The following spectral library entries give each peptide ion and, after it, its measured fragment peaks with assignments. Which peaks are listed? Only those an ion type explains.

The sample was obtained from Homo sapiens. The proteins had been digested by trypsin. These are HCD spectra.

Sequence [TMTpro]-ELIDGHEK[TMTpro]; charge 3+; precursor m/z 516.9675
110.07, 100% (Imm-H); 167.09, 8% (int GH-CO); 195.09, 12% (int GH); 267.11, 5% (int HE); 305.22, 17% (intact tag);
359.21, 16% (y3 2+); 387.73, 5% (y4 2+); 406.26, 7% (a1); 434.26, 33% (b1); 451.32, 38% (y1);
519.35, 4% (a2); 547.34, 28% (b2); 562.35, 5% (y2-H2O); 580.36, 37% (y2); 632.44, 5% (a3);
660.43, 6% (b3); 774.45, 8% (y4); 775.45, 25% (b4); 832.47, 23% (b5); 889.46, 12% (y5)
Certainty: 99%

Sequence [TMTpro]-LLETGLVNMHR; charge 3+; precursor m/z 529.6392
110.07, 45% (Imm-H); 143.12, 11% (int GL-CO); 158.09, 8% (y1-NH3); 159.08, 4% (int TG); 171.11, 4% (int GL);
175.12, 47% (y1); 214.12, 6% (int VN); 295.15, 13% (y2-NH3); 305.21, 14% (intact tag); 312.18, 15% (y2);
390.30, 21% (a1); 418.30, 100% (b1); 426.19, 6% (y3-NH3); 443.22, 21% (y3); 503.39, 6% (a2);
531.38, 84% (b2); 540.23, 17% (y4-NH3); 557.26, 83% (y4); 632.43, 6% (a3); 639.30, 10% (y5-NH3);
656.33, 75% (y5); 660.42, 53% (b3); 761.47, 13% (b4); 769.41, 20% (y6); 800.48, 15% (b5-H2O);
809.41, 6% (y7-NH3); 818.49, 56% (b5); 826.43, 41% (y7); 903.58, 6% (a6); 927.48, 21% (y8);
931.58, 14% (b6)
Certainty: 99%

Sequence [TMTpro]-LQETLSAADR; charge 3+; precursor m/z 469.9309
112.09, 4% (Imm-R-NH3); 158.09, 12% (y1-NH3); 159.08, 10% (int SA); 175.12, 56% (y1); 230.11, 4% (int SAA);
258.11, 4% (int QE); 273.12, 11% (y2-NH3); 290.15, 4% (y2); 305.21, 21% (intact tag); 344.16, 9% (y3-NH3);
361.18, 18% (y3); 390.30, 19% (a1); 415.19, 3% (y4-NH3); 418.30, 94% (b1); 432.22, 25% (y4);
501.24, 5% (y5-H2O); 502.22, 4% (y5-NH3); 518.36, 5% (a2); 519.25, 100% (y5); 546.36, 52% (b2);
614.32, 5% (y6-H2O); 632.33, 35% (y6); 647.41, 9% (a3); 658.37, 5% (b3-NH3); 675.40, 43% (b3);
715.37, 3% (y7-H2O); 733.38, 16% (y7); 748.45, 4% (a4); 758.44, 20% (b4-H2O); 776.45, 18% (b4);
844.41, 4% (y8-H2O); 862.42, 7% (y8)
Certainty: 99%

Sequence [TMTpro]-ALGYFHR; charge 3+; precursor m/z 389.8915
110.07, 26% (Imm-H); 112.09, 3% (Imm-R-NH3); 120.08, 39% (Imm-F); 136.07, 100% (Imm-Y); 156.59, 8% (y2 2+);
157.11, 2% (y1-H2O); 158.09, 6% (y1-NH3); 175.12, 41% (y1); 193.10, 11% (int GY-CO); 221.09, 2% (int GY);
230.13, 7% (y3 2+); 257.14, 4% (int FH-CO); 285.13, 11% (int FH); 294.17, 3% (y2-H2O); 295.15, 11% (y2-NH3);
303.14, 2% (y4-NH3 2+); 305.21, 15% (intact tag); 311.66, 3% (y4 2+); 312.18, 29% (y2); 340.17, 1% (y5 2+);
348.26, 22% (a1); 376.25, 82% (b1); 442.22, 5% (y3-NH3); 448.20, 1% (int YFH); 459.25, 46% (y3);
461.34, 3% (a2); 489.34, 17% (b2); 505.22, 1% (int GYFH); 518.36, 1% (a3); 546.36, 40% (b3);
605.28, 1% (y4-NH3); 622.31, 13% (y4); 662.30, 3% (y5-NH3); 679.33, 32% (y5); 681.43, 6% (a4);
709.42, 5% (b4); 792.41, 4% (y6)
Certainty: 99%